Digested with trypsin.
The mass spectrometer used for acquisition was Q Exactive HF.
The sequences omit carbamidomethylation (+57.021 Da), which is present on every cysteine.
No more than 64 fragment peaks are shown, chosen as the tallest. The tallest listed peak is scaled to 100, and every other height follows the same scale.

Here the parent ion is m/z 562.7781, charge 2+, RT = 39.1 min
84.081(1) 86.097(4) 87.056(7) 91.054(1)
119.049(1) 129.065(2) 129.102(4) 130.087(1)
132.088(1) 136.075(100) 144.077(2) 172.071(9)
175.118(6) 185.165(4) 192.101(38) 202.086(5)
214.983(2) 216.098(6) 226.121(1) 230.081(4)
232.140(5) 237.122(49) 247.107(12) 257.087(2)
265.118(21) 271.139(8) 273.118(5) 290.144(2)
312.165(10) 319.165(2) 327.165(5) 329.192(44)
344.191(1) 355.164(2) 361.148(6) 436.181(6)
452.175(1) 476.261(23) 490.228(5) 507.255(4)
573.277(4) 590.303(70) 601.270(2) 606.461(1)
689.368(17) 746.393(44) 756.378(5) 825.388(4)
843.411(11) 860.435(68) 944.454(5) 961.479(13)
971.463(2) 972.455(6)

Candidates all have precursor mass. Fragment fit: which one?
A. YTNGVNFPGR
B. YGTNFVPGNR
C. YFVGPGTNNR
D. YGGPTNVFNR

YTNGVNFPGR (A). Per candidate, the matched b and y ions number 11 for A, 4 for B, 2 for C and 2 for D.

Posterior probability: 99%
Fragment matches: y1 at 175.118, y2 at 232.140, y3 at 329.192, y4 at 476.261, y5 at 590.303, y6 at 689.368, y7 at 746.393, y8 at 860.435, y9 at 961.479, b2 at 265.118, b4 at 436.181, y3-NH3 at 312.165, y5-NH3 at 573.277, y8-NH3 at 843.411, y9-NH3 at 944.454, b2-H2O at 247.107, b3-H2O at 361.148, a2 at 237.122, int(NG-CO) at 144.077, int(NG) at 172.071, int(TN) at 216.098, int(NGV) at 271.139, int(TNG) at 273.118, immonium N at 87.056, immonium Y at 136.075